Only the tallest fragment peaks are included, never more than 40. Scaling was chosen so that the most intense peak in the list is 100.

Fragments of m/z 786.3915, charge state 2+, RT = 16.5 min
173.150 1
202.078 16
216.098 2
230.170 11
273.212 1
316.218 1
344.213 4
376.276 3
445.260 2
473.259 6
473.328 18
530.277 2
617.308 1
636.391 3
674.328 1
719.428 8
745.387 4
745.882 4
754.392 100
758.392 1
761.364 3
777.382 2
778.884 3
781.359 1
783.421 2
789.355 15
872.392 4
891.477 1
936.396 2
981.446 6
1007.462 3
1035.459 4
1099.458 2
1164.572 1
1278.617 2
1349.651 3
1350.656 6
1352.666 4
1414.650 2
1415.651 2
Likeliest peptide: [TMT6plex]-NEGSGDM[Oxidation]YPK[TMT6plex]
Confidence in the match: 99%
Formula: C61[13C]8H108N14[15N]2O23S; Calculated monoisotopic mass: 1570.7703 Da; Mass error: -1.2 ppm; Explained intensity: 76%; Precursor neutral mass: 1570.768 Da
What each peak is: 754.392 precursor-CH4SO++, 473.328 y2, 789.355 b6, 230.170 cleaved tag, 719.428 y4-CH4SO, 473.259 b2, 344.213 b1, 1035.459 b8-CH4SO, 872.392 b7-CH4SO, 636.391 y3, 376.276 y1, 761.364 a6, 783.421 y4, 445.260 a2, 777.382 precursor-H2O++, 1099.458 b8, 936.396 b7, 530.277 b3, 316.218 a1, 674.328 b5, 617.308 b4, 891.477 y6-CH4SO, 1164.572 y9-CH4SO

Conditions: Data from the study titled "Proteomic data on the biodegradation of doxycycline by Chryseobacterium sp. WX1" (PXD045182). The biological material was derived from Chryseobacterium sp. P567. Sample details: strain: WX1; material: cells; time: 24 h; medium: doxycycline degradation medium. The peptides result from digestion with trypsin. Run on Orbitrap Exploris 480, fragmented with HCD.